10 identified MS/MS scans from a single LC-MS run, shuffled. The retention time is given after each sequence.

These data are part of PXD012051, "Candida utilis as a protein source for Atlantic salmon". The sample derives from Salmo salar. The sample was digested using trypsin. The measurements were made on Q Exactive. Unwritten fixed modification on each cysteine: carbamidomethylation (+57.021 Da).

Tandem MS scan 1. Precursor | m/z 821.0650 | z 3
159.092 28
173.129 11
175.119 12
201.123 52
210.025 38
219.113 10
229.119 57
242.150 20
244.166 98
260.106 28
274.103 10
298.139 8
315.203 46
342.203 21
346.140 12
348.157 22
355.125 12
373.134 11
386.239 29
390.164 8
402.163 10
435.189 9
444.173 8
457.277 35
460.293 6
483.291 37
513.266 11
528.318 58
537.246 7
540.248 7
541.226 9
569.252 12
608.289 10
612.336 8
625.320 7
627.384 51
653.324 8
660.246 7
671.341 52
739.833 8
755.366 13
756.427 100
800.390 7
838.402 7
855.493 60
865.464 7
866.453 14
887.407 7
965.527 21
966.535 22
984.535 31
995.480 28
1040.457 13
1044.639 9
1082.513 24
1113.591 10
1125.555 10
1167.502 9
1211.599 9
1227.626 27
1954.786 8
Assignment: LSDAQGVFSEAENEEVEVAAAAPK [confident]
Peak assignments: y_2 +PK (244.166); y_3 +A (315.203); y_4 +A (386.239); y_5 +A (457.277); y_6 +A (528.318); y_7 +V (627.384); y_8 +E (756.427); y_9 +V (855.493); y_10 +E (984.535); y_11 +E (1113.591); y_12 +N (1227.626); b_2 +LS (201.123); b_7 (671.341); y_10-H2O (966.535); y_17-NH3^2 (887.407); b_3-H2O (298.139); b_7-H2O (653.324); b_8-H2O (800.390); a_2 (173.129); internal-EV (229.119); internal-VAA (242.150); internal-SDA (274.103); internal-ENE-H2O (355.125); internal-ENE (373.134); internal-SDAQ (402.163); internal-FSEA (435.189); internal-EAEN (444.173)
tR = 104.0 min

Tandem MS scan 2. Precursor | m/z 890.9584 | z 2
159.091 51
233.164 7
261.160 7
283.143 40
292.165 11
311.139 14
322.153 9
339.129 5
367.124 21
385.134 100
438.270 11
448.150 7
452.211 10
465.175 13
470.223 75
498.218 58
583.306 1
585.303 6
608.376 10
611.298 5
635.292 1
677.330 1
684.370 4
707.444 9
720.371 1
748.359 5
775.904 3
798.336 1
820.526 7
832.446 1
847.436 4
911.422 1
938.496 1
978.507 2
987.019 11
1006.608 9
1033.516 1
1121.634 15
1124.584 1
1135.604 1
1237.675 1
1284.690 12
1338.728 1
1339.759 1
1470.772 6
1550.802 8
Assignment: YFWYDWIVAVYKK [confident]
Peak assignments: y_3 +YKK (438.270); y_5 +AV (608.376); y_6 +V (707.444); y_7 +I (820.526); y_8 +W (1006.608); y_9 +D (1121.634); y_10 +Y (1284.690); y_11 +W (1470.772); b_2 +YF (311.139); a_2 (283.143); internal-WYD (465.175); imm(W) (159.091)
tR = 130.0 min

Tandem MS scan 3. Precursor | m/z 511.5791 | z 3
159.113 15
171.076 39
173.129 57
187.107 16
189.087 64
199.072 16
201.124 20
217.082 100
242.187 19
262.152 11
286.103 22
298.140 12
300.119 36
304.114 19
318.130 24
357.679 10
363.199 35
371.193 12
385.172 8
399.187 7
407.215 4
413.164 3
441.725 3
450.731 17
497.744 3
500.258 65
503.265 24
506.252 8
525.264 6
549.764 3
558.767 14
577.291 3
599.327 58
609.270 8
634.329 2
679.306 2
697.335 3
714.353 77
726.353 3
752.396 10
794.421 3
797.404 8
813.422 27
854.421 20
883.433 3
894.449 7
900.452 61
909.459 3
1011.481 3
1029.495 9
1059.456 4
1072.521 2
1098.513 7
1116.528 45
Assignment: TDTVSESVDVHTSR [confident]
Peak assignments: y_2 +SR (262.152); y_3 +T (363.199); y_4 +H (500.258); y_5 +V (599.327); y_6 +D (714.353); y_6^2 (357.679); y_7 +V (813.422); y_7^2 (407.215); y_8 +S (900.452); y_8^2 (450.731); y_9 +E (1029.495); y_10 +S (1116.528); y_10^2 (558.767); b_2 +TD (217.082); b_3 +T (318.130); y_8-NH3 (883.433); y_8-H2O^2 (441.725); y_9-H2O (1011.481); y_9-H2O^2 (506.252); y_10-H2O (1098.513); y_10-H2O^2 (549.764); b_2-H2O (199.072); b_3-H2O (300.119); b_4-H2O (399.187); a_2 (189.087); internal-VS-CO (159.113); internal-TV-CO (173.129); internal-VS (187.107); internal-TV (201.124); internal-SES-H2O (286.103); internal-SES (304.114)
tR = 32.1 min

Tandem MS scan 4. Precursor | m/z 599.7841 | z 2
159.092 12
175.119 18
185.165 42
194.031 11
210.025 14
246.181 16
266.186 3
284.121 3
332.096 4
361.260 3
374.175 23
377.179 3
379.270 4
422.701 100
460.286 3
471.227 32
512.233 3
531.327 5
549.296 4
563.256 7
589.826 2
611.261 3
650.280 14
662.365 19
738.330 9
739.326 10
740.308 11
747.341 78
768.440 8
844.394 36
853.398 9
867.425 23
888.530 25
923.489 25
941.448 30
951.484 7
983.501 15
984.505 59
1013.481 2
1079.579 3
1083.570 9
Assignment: WAPPPSWSDR [confident]
Peak assignments: y_1 +R (175.119); y_3 +SD (377.179); y_4 +W (563.256); y_6 +PS (747.341); y_6^2 (374.175); y_7 +P (844.394); y_7^2 (422.701); y_8 +P (941.448); y_8^2 (471.227); imm(W) (159.092)
tR = 66.2 min

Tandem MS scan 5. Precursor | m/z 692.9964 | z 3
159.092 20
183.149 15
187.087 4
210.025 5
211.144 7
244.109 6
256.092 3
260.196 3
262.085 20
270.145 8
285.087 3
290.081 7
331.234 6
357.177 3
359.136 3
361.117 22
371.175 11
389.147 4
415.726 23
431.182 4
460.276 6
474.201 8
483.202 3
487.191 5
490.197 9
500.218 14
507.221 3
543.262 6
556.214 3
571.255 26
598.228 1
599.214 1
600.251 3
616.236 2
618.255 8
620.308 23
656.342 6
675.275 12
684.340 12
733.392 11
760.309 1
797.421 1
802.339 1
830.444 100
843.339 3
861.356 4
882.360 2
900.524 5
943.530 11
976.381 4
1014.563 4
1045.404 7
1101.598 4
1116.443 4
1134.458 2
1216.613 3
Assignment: TCVEQGWDSALPICEALK [confident]
Peak assignments: y_2 +LK (260.196); y_3 +A (331.234); y_4 +E (460.276); y_5 +C (620.308); y_6 +I (733.392); y_7 +P (830.444); y_7^2 (415.726); y_8 +L (943.530); y_9 +A (1014.563); y_10 +S (1101.598); y_11 +D (1216.613); b_2 +TC (262.085); b_4 +VE (490.197); b_5 +Q (618.255); b_6 +G (675.275); b_7 +W (861.356); b_8 +D (976.381); b_10 +SA (1134.458); b_7-H2O (843.339); b_9-H2O (1045.404); b_10-H2O (1116.443); internal-LP-CO (183.149); internal-LP (211.144); internal-GW (244.109); internal-CE (290.081); internal-VEQ (357.177); internal-GWD (359.136); internal-CEA (361.117); internal-PIC (371.175); internal-CVE (389.147); internal-ICEA (474.201); internal-QGWD (487.191); internal-PICE (500.218); internal-PICEA (571.255); internal-PICEAL (684.340); imm(W) (159.092)
tR = 106.9 min

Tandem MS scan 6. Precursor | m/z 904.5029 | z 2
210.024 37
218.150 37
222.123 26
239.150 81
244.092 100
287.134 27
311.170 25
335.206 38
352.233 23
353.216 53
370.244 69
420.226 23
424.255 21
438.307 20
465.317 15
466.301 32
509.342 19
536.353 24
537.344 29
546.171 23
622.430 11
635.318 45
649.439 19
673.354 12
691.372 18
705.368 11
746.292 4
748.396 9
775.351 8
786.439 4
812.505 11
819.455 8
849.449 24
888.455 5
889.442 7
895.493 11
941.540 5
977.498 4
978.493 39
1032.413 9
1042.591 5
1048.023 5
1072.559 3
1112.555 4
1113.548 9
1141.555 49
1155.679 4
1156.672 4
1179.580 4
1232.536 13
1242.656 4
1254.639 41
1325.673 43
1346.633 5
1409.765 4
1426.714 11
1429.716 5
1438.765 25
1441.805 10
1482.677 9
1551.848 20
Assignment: QKLLALYETISQAMKA [confident]
Peak assignments: y_2 +KA (218.150); y_4 +AM (420.226); y_6 +SQ (635.318); y_7 +I (748.396); y_8 +T (849.449); y_9 +E (978.493); y_10 +Y (1141.555); y_11 +L (1254.639); y_12 +A (1325.673); y_13 +L (1438.765); y_14 +L (1551.848); b_3 +QKL (370.244); b_2-H2O (239.150); b_3-H2O (352.233); b_3-NH3 (353.216); b_4-H2O (465.317); b_4-NH3 (466.301); b_5-H2O (536.353); b_5-NH3 (537.344); b_6-H2O (649.439); b_7-H2O (812.505); b_8-H2O (941.540); b_9-H2O (1042.591); b_10-H2O (1155.679); b_13-H2O (1441.805); prec-H2O^2 (895.493); internal-SQA (287.134); b_10-H2O isotope (1156.672)
tR = 112.2 min

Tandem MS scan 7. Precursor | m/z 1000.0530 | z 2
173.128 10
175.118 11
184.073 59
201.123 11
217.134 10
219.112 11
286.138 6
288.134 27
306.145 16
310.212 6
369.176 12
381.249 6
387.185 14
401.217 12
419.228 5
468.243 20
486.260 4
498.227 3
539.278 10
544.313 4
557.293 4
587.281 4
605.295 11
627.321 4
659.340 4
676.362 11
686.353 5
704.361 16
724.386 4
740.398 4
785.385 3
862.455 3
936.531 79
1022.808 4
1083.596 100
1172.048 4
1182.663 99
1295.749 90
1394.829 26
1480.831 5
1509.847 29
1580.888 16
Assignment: AFSLADVIVFPVIAYAFR [confident]
Peak assignments: y_1 +R (175.118); y_5 (627.321); y_8 +PVI (936.531); y_9 +F (1083.596); y_10 +V (1182.663); y_11 +I (1295.749); y_12 +V (1394.829); y_13 +D (1509.847); y_14 +A (1580.888); b_2 +AF (219.112); b_3 +S (306.145); b_4 +L (419.228); b_6 +AD (605.295); b_7 +V (704.361); b_3-H2O (288.134); b_4-H2O (401.217); b_6-H2O (587.281); b_7-H2O (686.353); a_7 (676.362); internal-SL-CO (173.128); internal-SL (201.123); internal-ADV (286.138); internal-PVI (310.212); internal-PVIA (381.249); internal-SLAD (387.185); internal-PVIAY (544.313)
tR = 161.4 min

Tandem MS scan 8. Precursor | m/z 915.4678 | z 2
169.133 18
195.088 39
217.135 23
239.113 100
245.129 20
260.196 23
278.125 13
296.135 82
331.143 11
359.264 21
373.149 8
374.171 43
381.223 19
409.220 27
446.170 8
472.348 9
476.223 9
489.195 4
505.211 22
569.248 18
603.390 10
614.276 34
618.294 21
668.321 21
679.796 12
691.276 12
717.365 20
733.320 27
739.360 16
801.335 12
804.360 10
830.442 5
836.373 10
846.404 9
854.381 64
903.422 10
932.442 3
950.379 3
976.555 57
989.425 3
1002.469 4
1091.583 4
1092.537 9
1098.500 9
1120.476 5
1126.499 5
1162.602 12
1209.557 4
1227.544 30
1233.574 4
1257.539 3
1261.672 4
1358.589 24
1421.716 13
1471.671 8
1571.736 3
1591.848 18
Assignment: THGICVADPFEMIVLK [confident]
Peak assignments: y_2 +LK (260.196); y_3 +V (359.264); y_4 +I (472.348); y_5 +M (603.390); y_8 +PFE (976.555); y_9 +D (1091.583); y_10 +A (1162.602); y_11 +V (1261.672); y_12 +C (1421.716); b_2 +TH (239.113); b_3 +G (296.135); b_4 +I (409.220); b_5 +C (569.248); b_6 +V (668.321); b_7 +A (739.360); b_8 +D (854.381); b_9^2 +P (476.223); b_10 +F (1098.500); b_11 +E (1227.544); b_11^2 (614.276); b_12 +M (1358.589); b_12^2 (679.796); b_13 +I (1471.671); b_3-H2O (278.125); b_8-H2O (836.373); a_4 (381.223); internal-HG (195.088); internal-PF-CO (217.135); internal-PF (245.129); internal-GIC (331.143); internal-PFE (374.171); internal-CVAD (446.170); internal-DPFE (489.195); internal-PFEM (505.211); internal-PFEMI (618.294); internal-PFEMIV (717.365)
tR = 107.9 min

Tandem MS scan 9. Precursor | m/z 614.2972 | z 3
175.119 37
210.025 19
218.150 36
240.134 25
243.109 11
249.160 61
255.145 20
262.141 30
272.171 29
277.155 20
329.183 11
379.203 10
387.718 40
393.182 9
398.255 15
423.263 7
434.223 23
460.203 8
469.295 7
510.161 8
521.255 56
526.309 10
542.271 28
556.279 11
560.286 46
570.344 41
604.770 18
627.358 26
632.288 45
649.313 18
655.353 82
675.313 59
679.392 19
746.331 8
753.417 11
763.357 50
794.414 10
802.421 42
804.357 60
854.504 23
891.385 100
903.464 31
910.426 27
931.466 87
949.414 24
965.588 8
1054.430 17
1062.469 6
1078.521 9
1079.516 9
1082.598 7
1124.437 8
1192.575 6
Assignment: LQRQEFEFNQSSEAK [confident]
Peak assignments: y_2 +AK (218.150); y_4 +SE (434.223); y_5 +S (521.255); y_6 +Q (649.313); y_7 +N (763.357); y_8 +F (910.426); b_3 +LQR (398.255); b_4 +Q (526.309); b_5 +E (655.353); b_6 +F (802.421); b_7 +E (931.466); b_8 +F (1078.521); b_9 +N (1192.575); y_3-H2O (329.183); y_6-NH3 (632.288); y_7-NH3 (746.331); b_4-NH3^2 (255.145); a_5 (627.358); a_7 (903.464); internal-QRQE (542.271); b_8 isotope (1079.516)
tR = 43.7 min

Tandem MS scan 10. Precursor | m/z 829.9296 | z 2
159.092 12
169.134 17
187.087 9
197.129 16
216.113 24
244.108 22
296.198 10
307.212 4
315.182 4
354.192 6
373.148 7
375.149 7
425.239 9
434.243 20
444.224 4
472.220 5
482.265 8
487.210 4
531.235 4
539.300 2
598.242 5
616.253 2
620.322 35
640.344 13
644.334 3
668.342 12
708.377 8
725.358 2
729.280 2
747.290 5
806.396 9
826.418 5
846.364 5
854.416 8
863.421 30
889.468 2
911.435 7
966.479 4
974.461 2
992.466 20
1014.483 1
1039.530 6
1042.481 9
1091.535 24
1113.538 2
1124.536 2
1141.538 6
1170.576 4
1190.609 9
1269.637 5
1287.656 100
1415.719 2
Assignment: GWKPVVEGWWGMVK [confident]
Peak assignments: y_4 (434.243); y_5 +W (620.322); y_6 +W (806.396); y_7 +G (863.421); y_8 +E (992.466); y_9 +V (1091.535); y_10 +V (1190.609); y_11 +P (1287.656); y_11^2 (644.334); y_12^2 +K (708.377); b_2 +GW (244.108); b_9 (1039.530); y_8-H2O (974.461); y_11-H2O (1269.637); b_3-H2O (354.192); a_2 (216.113); internal-PV-CO (169.134); internal-PV (197.129); internal-PVV (296.198); internal-WK (315.182); internal-EGW (373.148); internal-WGM (375.149); internal-PVVE (425.239); internal-VEGW (472.220); internal-GWWG (487.210); internal-PVVEGW (668.342); imm(W) (159.092)
tR = 102.6 min